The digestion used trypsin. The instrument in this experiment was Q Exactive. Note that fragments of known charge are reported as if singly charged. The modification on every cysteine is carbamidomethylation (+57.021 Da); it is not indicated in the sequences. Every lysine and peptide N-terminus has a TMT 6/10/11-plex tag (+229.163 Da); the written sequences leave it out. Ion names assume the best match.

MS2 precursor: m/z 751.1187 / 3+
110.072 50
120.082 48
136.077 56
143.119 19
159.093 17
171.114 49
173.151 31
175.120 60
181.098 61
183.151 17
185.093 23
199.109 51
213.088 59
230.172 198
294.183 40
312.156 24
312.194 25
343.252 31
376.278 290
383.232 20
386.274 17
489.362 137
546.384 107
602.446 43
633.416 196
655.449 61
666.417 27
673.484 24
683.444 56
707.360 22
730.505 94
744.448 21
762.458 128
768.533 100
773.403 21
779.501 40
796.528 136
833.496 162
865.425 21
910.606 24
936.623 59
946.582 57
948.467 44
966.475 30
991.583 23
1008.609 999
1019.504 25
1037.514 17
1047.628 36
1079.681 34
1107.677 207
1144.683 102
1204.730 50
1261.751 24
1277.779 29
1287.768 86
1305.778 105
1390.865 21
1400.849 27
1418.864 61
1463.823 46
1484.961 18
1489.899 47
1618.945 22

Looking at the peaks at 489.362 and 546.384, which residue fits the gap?
That is a gap of 57.022, so it matches glycine (G) (residue mass 57.021).

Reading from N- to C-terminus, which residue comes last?
Lysine, K.

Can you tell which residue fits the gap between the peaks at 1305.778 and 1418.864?
The step is 113.086; leucine or isoleucine (L/I) has residue mass 113.084 and matches it.

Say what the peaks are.
y(1) +K at 376.278, y(2) +L at 489.362, y(3) +G at 546.384, y(4) +S at 633.416, y(5) +E at 762.458, y(6) +A at 833.496, y(7) +L at 946.582, y(8) +T at 1047.628, y(9) +P at 1144.683, b(1) +R at 386.274, b(4) +SPL at 683.444, b(5) +L at 796.528, b(7) +PD at 1008.609, b(8) +V at 1107.677, b(9) +P at 1204.730, b(10) +T at 1305.778, b(11) +L at 1418.864, b(12) +A at 1489.899, b(13) +E at 1618.945, y(5)-H2O at 744.448, b(4)-NH3 at 666.417, b(5)-NH3 at 779.501, b(7)-NH3 at 991.583, b(10)-H2O at 1287.768, b(11)-H2O at 1400.849, a(4) at 655.449, a(5) at 768.533, a(8) at 1079.681, a(10) at 1277.779, a(11) at 1390.865, internal GL-CO at 143.119, internal GL at 171.114, internal PT-H2O at 181.098, internal SP at 185.093, internal PT at 199.109, internal PD at 213.088, internal PTL-H2O at 294.183, internal PDV at 312.156, internal PTL at 312.194, internal PTLA at 383.232, whole tag at 230.172

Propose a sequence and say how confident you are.
RSPLLPDVPTLAESGLK
Confidence: confident

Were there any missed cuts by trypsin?
The sequence shows 1: after R1.

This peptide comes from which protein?
Probable extra-cytoplasmic solute receptor (H16_A2303, Q0K9C2), residues 235 to 251.

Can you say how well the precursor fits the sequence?
Computed m/z 751.1190, giving -0.5 ppm error.

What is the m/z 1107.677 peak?
m/z 1107.677 corresponds to b(8), i.e. the first 8 residues (RSPLLPDV), charge 1+.